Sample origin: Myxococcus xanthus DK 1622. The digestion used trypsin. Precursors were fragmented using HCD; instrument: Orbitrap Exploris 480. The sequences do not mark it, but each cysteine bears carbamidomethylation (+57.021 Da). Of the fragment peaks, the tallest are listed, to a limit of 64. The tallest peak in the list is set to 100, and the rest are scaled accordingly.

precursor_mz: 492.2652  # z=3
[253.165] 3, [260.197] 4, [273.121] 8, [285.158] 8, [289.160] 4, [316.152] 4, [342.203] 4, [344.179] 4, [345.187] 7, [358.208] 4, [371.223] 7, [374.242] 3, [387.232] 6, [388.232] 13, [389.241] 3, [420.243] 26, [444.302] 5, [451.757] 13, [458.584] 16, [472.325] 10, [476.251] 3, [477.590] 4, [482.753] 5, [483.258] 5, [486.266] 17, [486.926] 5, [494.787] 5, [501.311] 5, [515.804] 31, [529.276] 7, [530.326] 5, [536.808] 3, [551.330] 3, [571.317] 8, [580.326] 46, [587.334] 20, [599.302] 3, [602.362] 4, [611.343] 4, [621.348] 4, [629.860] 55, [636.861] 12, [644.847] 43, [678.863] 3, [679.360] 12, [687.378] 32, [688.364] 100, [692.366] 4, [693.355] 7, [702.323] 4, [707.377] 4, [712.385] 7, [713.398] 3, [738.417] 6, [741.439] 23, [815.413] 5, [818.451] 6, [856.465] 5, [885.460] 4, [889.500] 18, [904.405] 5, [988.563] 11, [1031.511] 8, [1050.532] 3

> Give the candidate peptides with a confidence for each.
1. TDVEKELTDLRR	confident

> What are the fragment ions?
m/z 316.152: b3
m/z 344.179: int ELT
m/z 387.232: y6^2+
m/z 420.243: y10^3+
m/z 444.302: y3
m/z 451.757: y7^2+
m/z 458.584: y11^3+
m/z 486.266: prec-H2O^3+
m/z 515.804: y8^2+
m/z 571.317: y9-H2O^2+
m/z 580.326: y9^2+
m/z 621.348: y10-NH3^2+
m/z 629.860: y10^2+
m/z 678.863: y11-NH3^2+
m/z 687.378: y11^2+
m/z 702.323: b6
m/z 815.413: b7